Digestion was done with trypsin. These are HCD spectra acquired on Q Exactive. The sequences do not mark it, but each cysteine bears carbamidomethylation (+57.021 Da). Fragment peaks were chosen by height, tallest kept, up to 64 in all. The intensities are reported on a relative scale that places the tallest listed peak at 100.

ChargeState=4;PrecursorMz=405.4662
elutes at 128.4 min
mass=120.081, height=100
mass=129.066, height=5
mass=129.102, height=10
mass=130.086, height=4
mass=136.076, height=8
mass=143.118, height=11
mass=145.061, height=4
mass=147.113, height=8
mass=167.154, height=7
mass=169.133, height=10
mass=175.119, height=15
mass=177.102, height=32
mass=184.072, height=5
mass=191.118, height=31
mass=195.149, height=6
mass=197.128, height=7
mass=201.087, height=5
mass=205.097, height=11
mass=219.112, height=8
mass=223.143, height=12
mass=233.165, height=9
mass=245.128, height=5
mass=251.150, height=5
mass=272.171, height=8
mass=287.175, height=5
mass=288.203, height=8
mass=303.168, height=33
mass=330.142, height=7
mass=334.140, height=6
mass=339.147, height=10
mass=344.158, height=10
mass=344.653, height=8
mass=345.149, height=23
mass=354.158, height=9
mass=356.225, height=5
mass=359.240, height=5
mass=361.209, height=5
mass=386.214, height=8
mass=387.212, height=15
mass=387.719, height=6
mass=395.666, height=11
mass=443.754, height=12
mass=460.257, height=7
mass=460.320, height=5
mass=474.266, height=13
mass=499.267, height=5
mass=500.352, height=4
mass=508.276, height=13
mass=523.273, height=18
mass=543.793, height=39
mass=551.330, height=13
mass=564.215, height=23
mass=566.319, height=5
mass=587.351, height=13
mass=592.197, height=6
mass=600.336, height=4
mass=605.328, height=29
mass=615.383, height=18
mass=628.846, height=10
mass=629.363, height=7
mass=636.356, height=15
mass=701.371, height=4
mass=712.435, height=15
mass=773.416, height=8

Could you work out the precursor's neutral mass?
Using (m/z − 1.00728) × 4, the mass is 1617.836 Da.

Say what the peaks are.
175.119 [y1], 272.171 [y2], 386.214 [y3], 523.273 [y4], 636.356 [y5], 773.416 [y6], 387.212 [y6++], 443.754 [y7++], 508.276 [y8++], 543.793 [y9++], 600.336 [y10++], 628.846 [y11++], 219.112 [b2], 499.267 [y8-H2O++], 191.118 [a2], 120.081 [Imm-F]

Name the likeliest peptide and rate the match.
- AFGSGIAELHLHNPR (confidence 99%)

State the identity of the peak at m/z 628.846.
m/z 628.846 = y11++; the last 11 residues (GIAELHLHNPR), charge 2+.